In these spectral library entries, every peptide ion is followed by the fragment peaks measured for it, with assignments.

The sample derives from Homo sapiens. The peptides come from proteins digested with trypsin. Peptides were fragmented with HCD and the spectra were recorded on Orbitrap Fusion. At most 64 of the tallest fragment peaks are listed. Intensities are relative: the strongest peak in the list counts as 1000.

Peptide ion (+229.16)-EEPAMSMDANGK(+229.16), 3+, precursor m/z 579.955
```text
656.3439 1000 "b4",
230.1695 785 "cleaved tag",
488.2535 573 "b2",
433.2959 555 "y2",
547.3398 486 "y3",
787.3836 383 "b5",
376.2747 300 "y1",
628.3508 263 "a4",
856.4039 247 "b6-H2O",
618.3761 234 "y4",
874.4143 231 "b6",
1001.5862 226,
1002.5726 223,
191.0843 211 "internal-MS-CO",
733.4023 211 "y5",
175.1182 189,
530.3120 179 "y3-NH3",
219.0785 179 "internal-MS",
226.2768 162,
460.2661 157,
143.0811 155,
759.3865 146 "a5",
744.4368 139,
248.1804 137,
359.2097 128 "b1",
585.3062 123 "b3",
247.0730 122 "internal-MD",
716.3699 118 "y5-NH3",
473.3295 117,
1005.5979 116,
631.3616 113,
334.1058 110 "internal-SMD",
601.3466 105 "y4-NH3",
699.4178 88,
436.2154 87,
136.0749 83,
463.3053 80,
1120.4802 80 "b8",
846.4316 80 "y6-H2O",
361.2103 79,
159.0760 75,
201.0691 72 "internal-MS-H2O",
562.3163 70,
1000.5342 64,
175.1555 63,
558.3072 62,
188.1592 62,
331.2158 57 "a1",
293.1559 52,
456.7284 50,
432.2935 48,
934.4523 48 "y7-NH3",
229.1665 46,
857.3961 46,
173.1490 46,
158.0918 45,
141.0658 44,
512.3027 44,
141.1015 42,
428.7039 42,
456.2261 42,
444.7633 40,
571.3513 40,
378.7016 38
```
Estimated confidence: secure, 99%